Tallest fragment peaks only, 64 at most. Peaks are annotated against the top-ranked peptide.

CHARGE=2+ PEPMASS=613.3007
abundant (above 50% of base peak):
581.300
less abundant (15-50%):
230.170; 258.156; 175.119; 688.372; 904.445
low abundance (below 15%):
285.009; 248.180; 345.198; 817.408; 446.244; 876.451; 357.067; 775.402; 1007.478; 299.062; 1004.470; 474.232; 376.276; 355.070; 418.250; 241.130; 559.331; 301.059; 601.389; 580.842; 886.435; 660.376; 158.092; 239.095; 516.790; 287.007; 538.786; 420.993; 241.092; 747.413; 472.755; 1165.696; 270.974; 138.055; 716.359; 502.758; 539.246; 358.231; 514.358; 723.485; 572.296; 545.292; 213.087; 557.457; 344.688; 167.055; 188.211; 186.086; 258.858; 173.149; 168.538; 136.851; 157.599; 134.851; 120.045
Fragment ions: y1 at 175.119, b1 at 345.198, b2 at 446.244, b3 at 559.331, b4 at 688.372, b5 at 775.402, b6 at 904.445, y1-NH3 at 158.092, y2-CH4SO at 258.156, y4-CH4SO at 474.232, y6-CH4SO at 716.359, y7-CH4SO at 817.408, b6-H2O at 886.435, a2 at 418.250, a4 at 660.376, a5 at 747.413, a6 at 876.451, prec-CH4SO++ at 581.300, intact tag at 230.170
Candidate sequences:
  [TMT6plex]-DTLESEM[Oxidation]R 99%
Modifications: a TMT 6/10/11-plex tag on the N-terminus and oxidation on M7
Chemical formula: C46[13C]4H85N12[15N]O20S
Calculated mass: 1224.5859 Da
Precursor mass error: +0.8 ppm
Matched intensity: 63%
Cleavages seen: 7 of 7
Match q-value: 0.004
Precursor neutral mass: 1224.587 Da

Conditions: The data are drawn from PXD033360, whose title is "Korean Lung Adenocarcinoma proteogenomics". The analysed material came from Homo sapiens. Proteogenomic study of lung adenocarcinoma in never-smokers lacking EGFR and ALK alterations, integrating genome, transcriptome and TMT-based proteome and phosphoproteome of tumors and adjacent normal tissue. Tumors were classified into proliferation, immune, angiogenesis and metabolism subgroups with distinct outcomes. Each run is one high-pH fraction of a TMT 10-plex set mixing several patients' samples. Sample details: material: lung tissue; clinical group: never-smoker lung adenocarcinoma without EGFR or ALK alteration; extract: tryptic peptides, high-pH reversed-phase fraction, global proteome; fraction: 2. The digesting enzyme was trypsin. Measured on Q Exactive (HCD).